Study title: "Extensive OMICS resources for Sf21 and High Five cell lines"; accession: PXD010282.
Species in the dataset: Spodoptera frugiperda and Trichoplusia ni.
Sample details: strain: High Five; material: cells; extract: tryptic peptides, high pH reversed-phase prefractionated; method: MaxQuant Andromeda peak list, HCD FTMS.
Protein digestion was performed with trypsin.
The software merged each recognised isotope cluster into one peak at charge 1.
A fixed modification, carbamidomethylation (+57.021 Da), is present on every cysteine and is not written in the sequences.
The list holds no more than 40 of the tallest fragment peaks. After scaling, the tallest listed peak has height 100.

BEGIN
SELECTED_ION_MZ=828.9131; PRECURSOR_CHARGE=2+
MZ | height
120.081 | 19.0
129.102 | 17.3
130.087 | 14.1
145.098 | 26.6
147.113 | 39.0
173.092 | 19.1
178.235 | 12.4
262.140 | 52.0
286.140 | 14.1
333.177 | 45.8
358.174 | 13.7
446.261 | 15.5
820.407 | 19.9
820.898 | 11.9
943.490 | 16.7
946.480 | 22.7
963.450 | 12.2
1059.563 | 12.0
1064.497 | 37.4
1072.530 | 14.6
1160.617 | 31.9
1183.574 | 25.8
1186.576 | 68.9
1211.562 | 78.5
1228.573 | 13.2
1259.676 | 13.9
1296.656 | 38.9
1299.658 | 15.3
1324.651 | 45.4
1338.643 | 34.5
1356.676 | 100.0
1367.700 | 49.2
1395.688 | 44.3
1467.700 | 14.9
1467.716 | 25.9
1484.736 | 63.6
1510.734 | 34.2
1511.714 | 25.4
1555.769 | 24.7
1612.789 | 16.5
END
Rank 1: TAQGLNELNTFLADK with a sodium ion in place of a proton (+21.982 Da) (unlocalised) - high
Source protein: Elongation factor 1-beta' (LOC113507643, A0A7E5WZM8); Measured neutral mass: 1655.812 Da
Identified fragments:
m/z 120.081: F immonium
m/z 129.102: y1-H2O
m/z 130.087: y1-NH3
m/z 145.098: a2
m/z 147.113: y1
m/z 173.092: b2
m/z 262.140: y2
m/z 333.177: y3
m/z 358.174: b4
m/z 446.261: y4
m/z 820.407: p-NH3(2+)
m/z 963.450: b9
m/z 1064.497: b10
m/z 1072.530: y9
m/z 1183.574: a11
m/z 1186.576: y10
m/z 1211.562: b11
m/z 1296.656: a12
m/z 1299.658: y11
m/z 1324.651: b12
m/z 1356.676: y12
m/z 1367.700: a13
m/z 1395.688: b13
m/z 1467.716: y13-NH3
m/z 1484.736: y13
m/z 1555.769: y14